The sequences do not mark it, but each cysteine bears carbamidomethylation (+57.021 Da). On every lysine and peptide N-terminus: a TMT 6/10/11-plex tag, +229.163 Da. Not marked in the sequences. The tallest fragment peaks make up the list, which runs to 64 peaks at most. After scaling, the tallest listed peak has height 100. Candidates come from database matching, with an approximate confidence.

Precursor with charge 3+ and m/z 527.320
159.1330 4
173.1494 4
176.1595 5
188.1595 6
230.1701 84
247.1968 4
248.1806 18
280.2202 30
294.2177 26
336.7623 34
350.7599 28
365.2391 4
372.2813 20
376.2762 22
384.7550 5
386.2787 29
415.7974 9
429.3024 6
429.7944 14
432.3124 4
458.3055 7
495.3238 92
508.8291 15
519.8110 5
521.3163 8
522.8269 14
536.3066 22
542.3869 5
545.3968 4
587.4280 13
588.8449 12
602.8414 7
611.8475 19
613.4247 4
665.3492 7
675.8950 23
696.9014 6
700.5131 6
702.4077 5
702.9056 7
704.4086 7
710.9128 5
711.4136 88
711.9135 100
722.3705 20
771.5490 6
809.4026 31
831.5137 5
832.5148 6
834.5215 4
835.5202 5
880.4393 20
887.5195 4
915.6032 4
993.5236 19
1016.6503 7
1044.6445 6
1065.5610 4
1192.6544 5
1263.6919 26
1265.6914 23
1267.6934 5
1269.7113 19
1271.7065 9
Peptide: KLASGECK, 0.99
Formula: C60[13C]12H125N14[15N]3O19S; Matched intensity: 37%; Bond coverage: 7 of 7; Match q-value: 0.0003; Neutral mass: 1578.938 Da; Order taken from the database: none
Marked peaks:
y1 376.2762
y2 536.3066
y3 665.3492
y4 722.3705
y5 809.4026
y6 880.4393
y7 993.5236
b1 587.4280
b1 2+ 294.2177
b2 700.5131
b2 2+ 350.7599
b3 771.5490
b3 2+ 386.2787
b4 2+ 429.7944
b5 915.6032
b5 2+ 458.3055
b6 1044.6445
b6 2+ 522.8269
b7 2+ 602.8414
a6 1016.6503
precursor-H2O 3+ 521.3163
cleaved tag 230.1701

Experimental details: The sample was prepared from Rattus norvegicus. Experimental condition: material: whole brain. Digestion: trypsin. Recorded with HCD fragmentation (instrument: Orbitrap Fusion).